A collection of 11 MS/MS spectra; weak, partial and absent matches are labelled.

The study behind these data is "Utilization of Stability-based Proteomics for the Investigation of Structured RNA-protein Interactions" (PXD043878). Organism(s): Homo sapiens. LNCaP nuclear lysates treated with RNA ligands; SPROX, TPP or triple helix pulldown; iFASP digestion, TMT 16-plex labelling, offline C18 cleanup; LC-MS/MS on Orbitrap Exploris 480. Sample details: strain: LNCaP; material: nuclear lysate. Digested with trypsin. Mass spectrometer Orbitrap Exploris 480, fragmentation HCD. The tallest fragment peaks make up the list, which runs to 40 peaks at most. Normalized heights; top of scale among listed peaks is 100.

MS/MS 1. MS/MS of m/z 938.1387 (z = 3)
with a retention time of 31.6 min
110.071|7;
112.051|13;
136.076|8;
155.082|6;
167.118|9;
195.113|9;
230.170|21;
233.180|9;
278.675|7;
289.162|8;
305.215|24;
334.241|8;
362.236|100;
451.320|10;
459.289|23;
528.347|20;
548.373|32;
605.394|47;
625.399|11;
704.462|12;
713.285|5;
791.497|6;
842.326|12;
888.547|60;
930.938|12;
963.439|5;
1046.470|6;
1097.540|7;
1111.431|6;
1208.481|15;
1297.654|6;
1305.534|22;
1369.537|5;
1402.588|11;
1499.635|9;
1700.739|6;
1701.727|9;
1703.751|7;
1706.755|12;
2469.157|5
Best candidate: [TMTpro]-GPPPPPGDENREM[Oxidation]DDPSVGPK[TMTpro]
How sure: fairly high
Mods: a TMTpro tag on the N-terminus, oxidation on M13 and a TMTpro tag on K21 | Share of listed intensity explained: 61% | Taxon: Homo sapiens | Measured neutral mass: 2811.394 Da | Order taken from the database: P3-D15
Explained peaks:
362.24: b1
888.55: y6
605.39: y3
548.37: y2
305.22: tag ion
459.29: b2
528.35: a3
704.46: y4
451.32: y1
195.11: int(PP)
167.12: int(PP-CO)
334.24: a1
1046.47: b17-NH3^2+
155.08: int(PG)
791.50: y5

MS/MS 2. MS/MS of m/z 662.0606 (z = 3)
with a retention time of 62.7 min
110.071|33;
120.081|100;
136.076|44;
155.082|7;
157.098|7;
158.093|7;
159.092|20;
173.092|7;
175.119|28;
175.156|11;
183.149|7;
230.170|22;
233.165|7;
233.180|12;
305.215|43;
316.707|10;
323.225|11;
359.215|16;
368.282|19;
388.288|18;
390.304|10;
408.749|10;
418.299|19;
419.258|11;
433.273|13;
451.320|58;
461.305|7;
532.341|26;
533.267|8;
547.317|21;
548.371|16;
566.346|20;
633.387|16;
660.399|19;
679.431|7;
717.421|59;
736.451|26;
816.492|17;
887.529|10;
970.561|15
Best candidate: [TMTpro]-QNIGVATFIGLDK[TMTpro]
How sure: high
Mods: a TMTpro tag on the N-terminus and a TMTpro tag on K13 | Share of listed intensity explained: 53% | Taxon: Homo sapiens | Measured neutral mass: 1983.160 Da | Order taken from the database: T7-I9
Explained peaks:
120.08: immonium F
717.42: b4
451.32: y1
305.22: tag ion
736.45: y4
547.32: b2
566.35: y2
660.40: b3
816.49: b5
970.56: b7-H2O
433.27: b1
887.53: b6
157.10: int(GV)
155.08: int(AT-H2O)
679.43: y3
173.09: int(AT)

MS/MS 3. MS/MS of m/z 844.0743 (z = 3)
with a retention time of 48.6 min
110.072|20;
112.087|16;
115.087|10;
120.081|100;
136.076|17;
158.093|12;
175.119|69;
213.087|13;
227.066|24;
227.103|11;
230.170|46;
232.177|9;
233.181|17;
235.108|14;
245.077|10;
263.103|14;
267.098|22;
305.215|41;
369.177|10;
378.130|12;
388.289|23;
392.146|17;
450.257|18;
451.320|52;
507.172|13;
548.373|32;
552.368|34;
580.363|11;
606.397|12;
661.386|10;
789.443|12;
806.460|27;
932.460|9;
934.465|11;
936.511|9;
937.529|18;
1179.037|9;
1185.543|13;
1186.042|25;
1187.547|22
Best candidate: [Acetyl]-SDFDEFERQLNENK[TMTpro]QER
How sure: fairly high
Mods: acetylation on the N-terminus and a TMTpro tag on K14 | Share of listed intensity explained: 36% | Taxon: Homo sapiens | Measured neutral mass: 2529.201 Da | Order taken from the database: S1-D2, E5-E16
Explained peaks:
120.08: immonium F
175.12: y1
305.22: tag ion
227.07: b2-H2O
392.15: b3
112.09: immonium R-NH3
507.17: b4
378.13: int(DFD)
158.09: y1-NH3
245.08: b2

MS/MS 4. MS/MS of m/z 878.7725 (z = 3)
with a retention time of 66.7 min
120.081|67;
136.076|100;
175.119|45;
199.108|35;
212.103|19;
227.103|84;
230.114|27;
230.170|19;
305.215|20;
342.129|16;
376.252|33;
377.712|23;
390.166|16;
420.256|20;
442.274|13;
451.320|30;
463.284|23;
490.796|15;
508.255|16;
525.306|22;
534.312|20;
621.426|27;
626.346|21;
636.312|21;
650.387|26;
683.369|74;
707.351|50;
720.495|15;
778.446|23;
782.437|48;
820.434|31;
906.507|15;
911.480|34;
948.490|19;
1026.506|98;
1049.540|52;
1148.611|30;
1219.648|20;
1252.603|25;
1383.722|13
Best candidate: [TMTpro]-ASYGVEDPEYAVTQLAQTTMR
How sure: high
Mods: a TMTpro tag on the N-terminus | Share of listed intensity explained: 73% | Taxon: Homo sapiens | Measured neutral mass: 2633.296 Da | Order taken from the database: P8-E9, T18-M20
Explained peaks:
136.08: immonium Y
1026.51: b7
227.10: int(PE)
683.37: b4
1049.54: y9
707.35: y6
782.44: b5
175.12: y1
199.11: int(PE-CO)
911.48: b6
376.25: b1
820.43: y7
1148.61: y10
230.11: int(TQ)
1252.60: b9
463.28: b2
626.35: b3
636.31: y5
305.22: tag ion
1219.65: y11
948.49: y8
212.10: int(TQ-H2O)
508.26: y4
390.17: int(PEY)
342.13: int(EDP)

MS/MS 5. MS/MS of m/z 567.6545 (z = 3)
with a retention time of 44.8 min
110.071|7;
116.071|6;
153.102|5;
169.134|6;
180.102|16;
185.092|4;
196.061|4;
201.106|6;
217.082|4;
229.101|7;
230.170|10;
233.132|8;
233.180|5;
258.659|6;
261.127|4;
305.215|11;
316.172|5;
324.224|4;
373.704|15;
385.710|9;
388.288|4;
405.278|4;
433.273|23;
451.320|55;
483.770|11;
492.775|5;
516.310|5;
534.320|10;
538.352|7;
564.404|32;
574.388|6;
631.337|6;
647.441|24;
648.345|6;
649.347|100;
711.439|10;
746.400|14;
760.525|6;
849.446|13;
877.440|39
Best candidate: [TMTpro]-QTDPMIM[Oxidation]LK[TMTpro]
How sure: high
Mods: a TMTpro tag on the N-terminus, oxidation on M7 and a TMTpro tag on K9 | Share of listed intensity explained: 73% | Taxon: Homo sapiens | Measured neutral mass: 1699.942 Da | Order taken from the database: none
Explained peaks:
649.35: b3
451.32: y1
877.44: b5
564.40: y2
647.44: y3-CH4SO
433.27: b1
746.40: b4
849.45: a5
305.22: tag ion
711.44: y3
534.32: b2
233.13: int(IM[Oxidation]-CO)
229.10: int(PM)
760.53: y4-CH4SO
201.11: int(PM-CO)
631.34: b3-H2O
516.31: b2-H2O
217.08: int(TD)
405.28: a1
261.13: int(IM[Oxidation])

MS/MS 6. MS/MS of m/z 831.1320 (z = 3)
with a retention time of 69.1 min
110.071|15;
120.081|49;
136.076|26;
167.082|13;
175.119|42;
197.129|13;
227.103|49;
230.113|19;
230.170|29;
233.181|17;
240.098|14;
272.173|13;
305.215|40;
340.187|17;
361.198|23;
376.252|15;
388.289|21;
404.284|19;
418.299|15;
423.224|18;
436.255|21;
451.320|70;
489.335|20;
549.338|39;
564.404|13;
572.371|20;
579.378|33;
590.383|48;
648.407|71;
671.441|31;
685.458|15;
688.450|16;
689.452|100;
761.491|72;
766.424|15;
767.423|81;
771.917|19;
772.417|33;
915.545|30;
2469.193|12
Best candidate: [TMTpro]-MLVIPPGLSEEEEALQK[TMTpro]
How sure: fairly high
Mods: a TMTpro tag on the N-terminus and a TMTpro tag on K17 | Share of listed intensity explained: 28% | Taxon: Homo sapiens | Measured neutral mass: 2490.374 Da | Order taken from the database: P5-L15
Explained peaks:
761.49: b4
648.41: b3
451.32: y1
305.22: tag ion
549.34: b2
579.38: y2
436.26: b1

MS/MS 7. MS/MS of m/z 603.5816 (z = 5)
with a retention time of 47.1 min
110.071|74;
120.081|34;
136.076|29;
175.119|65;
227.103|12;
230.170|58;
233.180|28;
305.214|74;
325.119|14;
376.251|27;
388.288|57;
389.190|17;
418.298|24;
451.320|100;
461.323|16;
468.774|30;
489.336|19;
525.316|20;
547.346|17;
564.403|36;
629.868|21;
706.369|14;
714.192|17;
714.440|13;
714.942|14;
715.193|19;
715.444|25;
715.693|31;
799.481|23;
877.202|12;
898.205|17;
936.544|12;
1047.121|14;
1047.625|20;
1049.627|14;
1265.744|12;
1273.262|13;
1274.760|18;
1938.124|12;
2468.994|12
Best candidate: [TMTpro]-ALK[TMTpro]PEVDK[TMTpro]LNIMAAK[TMTpro]R
How sure: fairly high
Mods: a TMTpro tag on the N-terminus, a TMTpro tag on K3, a TMTpro tag on K8 and a TMTpro tag on K15 | Share of listed intensity explained: 22% | Taxon: Homo sapiens | Measured neutral mass: 3012.872 Da | Order taken from the database: P4-K15
Explained peaks:
305.21: tag ion
175.12: y1
376.25: b1
1047.63: y13^2+ isotope
489.34: b2
461.32: b3^2+
1047.12: y13^2+

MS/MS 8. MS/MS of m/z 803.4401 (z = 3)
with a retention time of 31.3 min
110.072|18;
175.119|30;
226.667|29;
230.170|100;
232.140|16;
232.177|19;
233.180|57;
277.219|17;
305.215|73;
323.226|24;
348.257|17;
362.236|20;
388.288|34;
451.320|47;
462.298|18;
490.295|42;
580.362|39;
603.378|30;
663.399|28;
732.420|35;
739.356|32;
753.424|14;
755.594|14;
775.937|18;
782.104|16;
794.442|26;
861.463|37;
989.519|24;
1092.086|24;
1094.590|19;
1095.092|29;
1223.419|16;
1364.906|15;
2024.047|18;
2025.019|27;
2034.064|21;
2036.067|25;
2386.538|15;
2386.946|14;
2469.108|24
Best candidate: [TMTpro]-GQIEEQK[TMTpro]EM[Oxidation]MEK[TMTpro]
How sure: low
Next best: [TMTpro]-GQIEEQK[TMTpro]EMM[Oxidation]EK[TMTpro] (low)
Taxon: Homo sapiens | Measured neutral mass: 2407.298 Da
Explained peaks for the leading candidate:
305.22: tag ion
451.32: y1
490.30: b2
580.36: y2
861.46: b5
732.42: b4
603.38: b3
794.44: y4-CH4SO
989.52: b6
362.24: b1
775.94: b8^2+
462.30: a2
782.10: precursor-CH4SO^3+

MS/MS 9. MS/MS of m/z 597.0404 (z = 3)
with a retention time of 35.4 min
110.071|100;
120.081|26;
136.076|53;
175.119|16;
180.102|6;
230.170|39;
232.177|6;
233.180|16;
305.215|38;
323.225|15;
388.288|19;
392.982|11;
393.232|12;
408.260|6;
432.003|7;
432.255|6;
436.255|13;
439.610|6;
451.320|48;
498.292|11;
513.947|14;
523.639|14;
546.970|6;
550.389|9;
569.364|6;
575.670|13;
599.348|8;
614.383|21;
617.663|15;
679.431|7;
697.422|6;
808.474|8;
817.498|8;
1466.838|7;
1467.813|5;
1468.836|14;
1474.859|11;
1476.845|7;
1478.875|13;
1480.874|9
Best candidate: [TMTpro]-MK[TMTpro]IEEVK[TMTpro]
How sure: fairly high
Mods: a TMTpro tag on the N-terminus, a TMTpro tag on K2 and a TMTpro tag on K7 | Share of listed intensity explained: 20% | Taxon: Homo sapiens | Measured neutral mass: 1788.099 Da | Order taken from the database: K2-I3
Explained peaks:
451.32: y1
305.22: tag ion
436.26: b1
550.39: y2
808.47: y4
679.43: y3
408.26: a1

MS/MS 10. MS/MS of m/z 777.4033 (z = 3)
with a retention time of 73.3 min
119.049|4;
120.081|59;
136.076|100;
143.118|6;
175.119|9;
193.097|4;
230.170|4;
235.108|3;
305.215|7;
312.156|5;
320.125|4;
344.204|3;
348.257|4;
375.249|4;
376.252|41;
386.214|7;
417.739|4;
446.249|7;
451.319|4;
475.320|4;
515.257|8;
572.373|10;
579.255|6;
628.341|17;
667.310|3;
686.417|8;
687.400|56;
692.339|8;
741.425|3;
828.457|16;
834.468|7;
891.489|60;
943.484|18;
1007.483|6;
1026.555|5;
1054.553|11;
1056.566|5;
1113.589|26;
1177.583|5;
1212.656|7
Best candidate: [TMTpro]-APVDFGYVGIDSILEQM[Oxidation]R
How sure: high
Mods: a TMTpro tag on the N-terminus and oxidation on M17 | Share of listed intensity explained: 90% | Taxon: Homo sapiens | Measured neutral mass: 2329.188 Da | Order taken from the database: P2-V3, G9-I10, D11-I13, E15-M17
Explained peaks:
136.08: immonium Y
891.49: b6
120.08: immonium F
687.40: b4
376.25: b1
1113.59: y10-CH4SO
943.48: y8-CH4SO
628.34: y5-CH4SO
828.46: y7-CH4SO
1054.55: b7
572.37: b3
175.12: y1
692.34: y5
515.26: y4-CH4SO
386.21: y3-CH4SO
834.47: b5
1212.66: y11-CH4SO
305.22: tag ion
579.26: y4
1007.48: y8
1056.57: y9-CH4SO
1177.58: y10
1026.56: a7
312.16: int(PVD)
348.26: a1
320.13: int(DFG)
741.43: y6-CH4SO

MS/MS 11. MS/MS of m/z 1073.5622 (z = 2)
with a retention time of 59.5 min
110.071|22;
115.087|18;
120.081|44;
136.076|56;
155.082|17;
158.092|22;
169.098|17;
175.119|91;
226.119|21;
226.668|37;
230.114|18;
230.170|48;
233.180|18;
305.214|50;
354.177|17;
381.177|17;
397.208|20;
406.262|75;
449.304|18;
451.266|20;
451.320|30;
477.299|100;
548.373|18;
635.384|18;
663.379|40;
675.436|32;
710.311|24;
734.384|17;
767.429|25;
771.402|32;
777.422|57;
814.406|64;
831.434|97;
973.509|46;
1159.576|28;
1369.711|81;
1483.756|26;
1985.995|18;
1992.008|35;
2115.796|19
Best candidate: [TMTpro]-TAWNPLGEAAPPGELYR
How sure: high
Mods: a TMTpro tag on the N-terminus | Share of listed intensity explained: 67% | Taxon: Homo sapiens | Measured neutral mass: 2145.110 Da | Order taken from the database: P5-L6, G7-E8, P12-E14, L15-Y16
Explained peaks:
477.30: b2
831.43: y7
175.12: y1
1369.71: y13
406.26: b1
814.41: y7-NH3
777.42: b4
136.08: immonium Y
305.21: tag ion
973.51: y9
663.38: b3
1159.58: y11
1483.76: y14
158.09: y1-NH3
451.27: y3
397.21: int(PLGE)
449.30: a2
635.38: a3
169.10: int(AP)
734.38: y6
381.18: int(PPGE)
155.08: int(PG)